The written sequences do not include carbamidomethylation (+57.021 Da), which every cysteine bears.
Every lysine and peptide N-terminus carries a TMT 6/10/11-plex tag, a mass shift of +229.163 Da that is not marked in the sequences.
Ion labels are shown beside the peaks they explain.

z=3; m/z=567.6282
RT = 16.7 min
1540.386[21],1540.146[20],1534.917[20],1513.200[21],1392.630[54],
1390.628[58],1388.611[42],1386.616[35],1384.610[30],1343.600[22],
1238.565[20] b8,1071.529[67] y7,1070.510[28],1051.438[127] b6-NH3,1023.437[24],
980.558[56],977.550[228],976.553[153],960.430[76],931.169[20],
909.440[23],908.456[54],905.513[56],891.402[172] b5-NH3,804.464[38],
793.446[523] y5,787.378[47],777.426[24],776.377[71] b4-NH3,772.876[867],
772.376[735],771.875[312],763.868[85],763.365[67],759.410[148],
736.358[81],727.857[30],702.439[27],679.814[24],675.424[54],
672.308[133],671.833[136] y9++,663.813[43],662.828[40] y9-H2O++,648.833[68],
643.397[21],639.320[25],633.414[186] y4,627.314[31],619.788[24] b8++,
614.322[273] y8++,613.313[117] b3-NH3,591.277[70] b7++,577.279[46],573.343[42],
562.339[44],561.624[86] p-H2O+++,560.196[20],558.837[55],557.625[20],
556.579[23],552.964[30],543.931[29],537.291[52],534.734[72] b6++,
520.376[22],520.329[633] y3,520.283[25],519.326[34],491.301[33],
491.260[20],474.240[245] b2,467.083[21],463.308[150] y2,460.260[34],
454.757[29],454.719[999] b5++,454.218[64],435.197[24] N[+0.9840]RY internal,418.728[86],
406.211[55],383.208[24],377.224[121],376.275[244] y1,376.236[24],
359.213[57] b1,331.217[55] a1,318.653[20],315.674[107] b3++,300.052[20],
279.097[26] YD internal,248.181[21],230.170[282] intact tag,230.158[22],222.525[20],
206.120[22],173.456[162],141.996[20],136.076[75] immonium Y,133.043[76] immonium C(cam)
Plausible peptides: {"EN[+0.9840]RYDCLGSK": "99%"}
Modifications: deamidation on N2 | Chemical formula: C66[13C]8H119N17[15N]2O24S | Mass error: +1.3 ppm | Share of listed intensity explained: 49% | Cleavages seen: 8 of 9 | Taxon: Homo sapiens | Measured neutral mass: 1699.863 Da

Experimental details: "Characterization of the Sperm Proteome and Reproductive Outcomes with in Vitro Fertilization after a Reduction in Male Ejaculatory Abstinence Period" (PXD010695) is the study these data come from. Biological source: Homo sapiens. Recorded for this sample: material: sperm from semen; clinical group: normal. The peptides result from digestion with trypsin. Instrument and fragmentation method: Orbitrap Fusion, HCD.